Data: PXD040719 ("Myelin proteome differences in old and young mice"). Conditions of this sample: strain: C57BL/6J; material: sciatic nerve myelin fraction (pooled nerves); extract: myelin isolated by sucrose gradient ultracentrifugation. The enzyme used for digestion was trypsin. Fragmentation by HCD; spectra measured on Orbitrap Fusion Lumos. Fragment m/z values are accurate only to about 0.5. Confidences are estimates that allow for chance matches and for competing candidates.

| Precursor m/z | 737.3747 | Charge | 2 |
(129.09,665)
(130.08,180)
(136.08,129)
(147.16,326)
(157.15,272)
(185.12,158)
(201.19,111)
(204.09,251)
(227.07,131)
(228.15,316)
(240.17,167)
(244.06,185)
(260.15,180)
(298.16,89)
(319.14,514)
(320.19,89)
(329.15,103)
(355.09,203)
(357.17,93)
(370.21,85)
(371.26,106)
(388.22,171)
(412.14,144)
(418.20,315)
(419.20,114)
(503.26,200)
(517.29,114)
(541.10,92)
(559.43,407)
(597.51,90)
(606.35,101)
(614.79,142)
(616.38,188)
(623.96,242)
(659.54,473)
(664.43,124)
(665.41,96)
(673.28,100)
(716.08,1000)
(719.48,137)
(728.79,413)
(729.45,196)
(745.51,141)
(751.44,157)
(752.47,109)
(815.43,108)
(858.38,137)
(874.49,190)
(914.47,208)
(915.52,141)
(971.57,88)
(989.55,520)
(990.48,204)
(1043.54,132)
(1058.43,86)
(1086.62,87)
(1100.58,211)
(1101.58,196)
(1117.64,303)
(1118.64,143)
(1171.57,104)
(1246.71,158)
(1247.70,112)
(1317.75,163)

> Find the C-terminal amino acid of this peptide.
That is lysine (K).

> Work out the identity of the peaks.
y1 (147.16), y6 (659.54), b2 (244.06), b7 (815.43), b8 (914.47), b9 (1043.54), b10 (1100.58), y1-18 (129.09), y2-18 (228.15), b2-17 (227.07), b3-18 (355.09), b12^2 or y12-18^2 (664.43), precursor-18^2 (728.79), b8 M+1 (915.52)

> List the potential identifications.
KDEEPESVEGKVK, probability 99%

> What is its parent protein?
Zinc finger protein 609 (Znf609, Q8BZ47), residues 927 to 939; the same sequence is also encoded elsewhere (other genes: 1).

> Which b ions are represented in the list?
b2, b7, b8, b9 and b10.

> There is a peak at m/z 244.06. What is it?
Identity of m/z 244.06: b2 - the first 2 residues (KD), charge 1+.

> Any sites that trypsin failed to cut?
2 missed, following K1 and K11.